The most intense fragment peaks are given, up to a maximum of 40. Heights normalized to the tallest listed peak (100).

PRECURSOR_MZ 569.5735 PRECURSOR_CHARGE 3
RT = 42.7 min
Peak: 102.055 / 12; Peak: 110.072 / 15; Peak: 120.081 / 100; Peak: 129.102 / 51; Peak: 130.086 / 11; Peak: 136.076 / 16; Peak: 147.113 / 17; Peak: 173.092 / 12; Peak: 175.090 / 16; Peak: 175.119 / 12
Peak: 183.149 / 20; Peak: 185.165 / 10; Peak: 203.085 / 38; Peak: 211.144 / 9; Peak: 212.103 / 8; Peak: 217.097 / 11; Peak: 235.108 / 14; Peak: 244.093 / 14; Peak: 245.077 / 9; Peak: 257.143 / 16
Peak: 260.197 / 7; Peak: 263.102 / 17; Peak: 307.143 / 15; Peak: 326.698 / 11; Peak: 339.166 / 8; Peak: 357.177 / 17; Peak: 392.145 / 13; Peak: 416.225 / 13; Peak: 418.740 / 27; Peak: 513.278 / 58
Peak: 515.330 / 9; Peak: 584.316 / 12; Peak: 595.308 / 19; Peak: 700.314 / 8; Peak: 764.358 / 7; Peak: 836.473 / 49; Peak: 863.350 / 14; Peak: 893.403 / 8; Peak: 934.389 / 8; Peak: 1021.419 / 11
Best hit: FDEFFSAGC[Cysteinyl]APGSPR - good
Theoretical neutral mass: 1705.6865 Da
Precursor mass error: +7.1 ppm
Share of listed intensity explained: 41%
Bonds covered: 9 of 14
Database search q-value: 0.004
Protein match: Serotransferrin (TF, Q29443)
Location: 499-513
Protein's organism: Bos taurus
Order not shown by the fragments: F1-D2, G8-C9, G12-P14
Assigned peaks: Imm-E 102.06 | Imm-F 120.08 | y1 175.12 | a2 235.11 | y5^2 257.14 | b2 263.10 | internal PGSP 339.17 | b3 392.15 | y4 416.23 | y5 513.28 | y6 584.32 | y8 863.35 | y9 934.39 | y10 1021.42

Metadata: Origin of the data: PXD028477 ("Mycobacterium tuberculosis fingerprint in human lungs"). Species in the dataset: Homo sapiens and Mycobacterium tuberculosis H37Rv. Proof-of-concept study testing whether pulmonary tuberculosis can be diagnosed from exhaled breath condensate (EBC) by detecting Mycobacterium tuberculosis lipids, lipoarabinomannan and proteins. Label-free proteomics compared individual EBCs from smear-positive adult TB patients and culture- or smear-positive children with healthy adults, healthy children and adults with bacterial pneumonia, and followed some children during anti-TB treatment. Cleaved with trypsin. Acquired on Q Exactive HF-X.